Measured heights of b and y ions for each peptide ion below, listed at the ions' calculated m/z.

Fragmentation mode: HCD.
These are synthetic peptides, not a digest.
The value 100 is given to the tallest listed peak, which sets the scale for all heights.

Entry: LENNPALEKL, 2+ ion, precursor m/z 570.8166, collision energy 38
132.102 (10) = y1
243.134 (100) = b2
260.197 (81) = y2
335.710 (12) = y6++
357.177 (19) = b3
389.239 (34) = y3
471.220 (7) = b4
502.324 (35) = y4
568.273 (2) = b5
573.361 (16) = y5
639.310 (14) = b6
670.413 (93) = y6
784.456 (10) = y7
898.499 (21) = y8
1009.531 (4) = b9
1027.542 (11) = y9

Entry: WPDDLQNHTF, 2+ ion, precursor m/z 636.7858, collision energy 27
166.086 (93) = y1
267.134 (20) = y2
284.139 (9) = b2
404.193 (13) = y3
503.723 (8) = b8++
518.236 (21) = y4
543.746 (70) = y9++
554.246 (18) = b9++
646.294 (22) = y5
759.378 (16) = y6
869.379 (6) = b7
874.405 (29) = y7
989.432 (32) = y8
1006.438 (6) = b8
1086.485 (100) = y9

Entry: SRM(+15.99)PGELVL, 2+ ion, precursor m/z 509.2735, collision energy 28
132.102 (16) = y1
231.170 (18) = y2
244.140 (1) = b2
273.129 (1) = b5++
337.650 (12) = b6++
344.254 (1) = y3
391.176 (6) = b3
394.192 (39) = b7++
443.726 (22) = b8++
488.229 (1) = b4
545.250 (2) = b5
627.371 (1) = y6
674.293 (42) = b6
787.377 (100) = b7
886.445 (25) = b8

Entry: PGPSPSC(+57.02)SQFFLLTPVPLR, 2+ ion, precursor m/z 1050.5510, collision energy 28
155.081 (9) = b2
175.119 (15) = y1
252.134 (4) = b3
288.203 (1) = y2
339.166 (45) = b4
385.256 (36) = y3
436.219 (6) = b5
523.251 (6) = b6
581.377 (71) = y5
682.425 (65) = y6
683.282 (9) = b7
770.314 (4) = b8
795.509 (28) = y7
881.471 (46) = y15++
898.372 (10) = b9
908.593 (23) = y8
924.987 (2) = y16++
973.514 (100) = y17++
1002.025 (50) = y18++
1045.441 (9) = b10
1055.661 (23) = y9
1192.509 (9) = b11
1202.730 (16) = y10
1305.593 (12) = b12
1330.788 (9) = y11
1417.820 (13) = y12
1418.677 (16) = b13
1519.725 (10) = b14
1577.851 (5) = y13
1664.883 (4) = y14
1715.846 (2) = b16
1761.936 (22) = y15

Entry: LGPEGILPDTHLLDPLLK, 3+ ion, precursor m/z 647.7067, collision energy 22
147.113 (25) = y1
171.113 (34) = b2
397.208 (43) = b4
454.230 (14) = b5
470.334 (54) = y4
525.321 (82) = y9++
565.796 (17) = b11++
567.314 (31) = b6
622.338 (27) = b12++
631.361 (87) = y11++
680.398 (29) = b7
687.903 (89) = y12++
736.393 (46) = b14++
744.445 (37) = y13++
772.956 (100) = y14++
837.477 (17) = y15++
886.004 (20) = y16++
892.477 (20) = b9
914.514 (30) = y17++

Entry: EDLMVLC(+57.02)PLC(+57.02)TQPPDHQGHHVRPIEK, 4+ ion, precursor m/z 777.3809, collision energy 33
147.113 (5) = y1
245.077 (35) = b2
358.161 (46) = b3
358.205 (5) = y9+++
486.292 (6) = y4
489.201 (9) = b4
549.622 (7) = y14+++
588.270 (11) = b5
592.308 (3) = y15+++
642.393 (6) = y5
669.363 (16) = y11++
701.354 (5) = b6
717.029 (3) = y18+++
726.876 (4) = y12++
741.462 (6) = y6
749.380 (20) = y19+++
775.403 (13) = y13++
802.723 (11) = y20+++
823.929 (100) = y14++
878.521 (8) = y7
938.482 (15) = y16++
1018.498 (27) = y17++
1075.040 (7) = y18++
1123.566 (33) = y19++
1337.719 (7) = y11
1646.851 (6) = y14

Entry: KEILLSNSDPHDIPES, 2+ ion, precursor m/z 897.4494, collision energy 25
235.092 (2) = y2
258.145 (4) = b2
332.145 (100) = y3
371.229 (10) = b3
445.229 (9) = y4
484.313 (10) = b4
597.397 (17) = b5
617.825 (3) = b11++
675.338 (47) = b12++
684.429 (3) = b6
697.315 (2) = y6
731.880 (44) = b13++
780.407 (5) = b14++
794.368 (46) = y7
798.472 (2) = b7
833.402 (1) = y15++
844.928 (14) = b15++
885.504 (2) = b8
909.395 (1) = y8
996.427 (2) = y9
1000.531 (56) = b9
1097.584 (1) = b10
1110.470 (3) = y10
1197.502 (9) = y11
1234.643 (3) = b11
1310.586 (4) = y12
1349.670 (7) = b12
1423.670 (3) = y13
1462.754 (21) = b13

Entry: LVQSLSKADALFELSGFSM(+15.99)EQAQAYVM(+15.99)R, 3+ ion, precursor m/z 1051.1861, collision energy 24
175.119 (30) = y1
213.160 (7) = b2
322.154 (76) = y2
328.165 (14) = y5++
341.218 (14) = b3
421.223 (100) = y3
428.250 (8) = b4
541.334 (10) = b5
563.827 (18) = b11++
584.286 (94) = y4
628.366 (14) = b6
629.781 (13) = y10++
637.361 (15) = b12++
655.323 (92) = y5
673.297 (22) = y11++
701.882 (59) = b13++
746.832 (9) = y12++
758.424 (29) = b14++
775.342 (29) = y13++
783.382 (53) = y6
801.940 (11) = b15++
818.858 (27) = y14++
827.499 (9) = b8
830.451 (9) = b16++
854.419 (70) = y7
875.400 (22) = y15++
903.985 (17) = b17++
942.525 (15) = b9
947.501 (18) = b18++
982.477 (36) = y8
1111.520 (35) = y9
1126.647 (50) = b11
1149.570 (35) = b21++
1185.088 (18) = b22++
1249.118 (10) = b23++
1258.555 (22) = y10
1273.715 (25) = b12
1284.636 (23) = b24++
1345.588 (45) = y11
1402.758 (30) = b13
1492.656 (12) = y12
1515.842 (24) = b14
1549.677 (24) = y13
1602.874 (16) = b15
1636.709 (12) = y14
1806.964 (10) = b17

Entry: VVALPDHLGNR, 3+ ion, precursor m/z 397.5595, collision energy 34
175.119 (14) = y1
199.144 (27) = b2
270.181 (5) = b3
289.162 (3) = y2
298.667 (72) = y5++
346.183 (58) = y3
356.180 (23) = y6++
404.707 (100) = y7++
459.267 (62) = y4
461.249 (9) = y8++
496.767 (2) = y9++
596.326 (95) = y5
711.353 (37) = y6
808.406 (89) = y7
921.490 (3) = y8
992.527 (2) = y9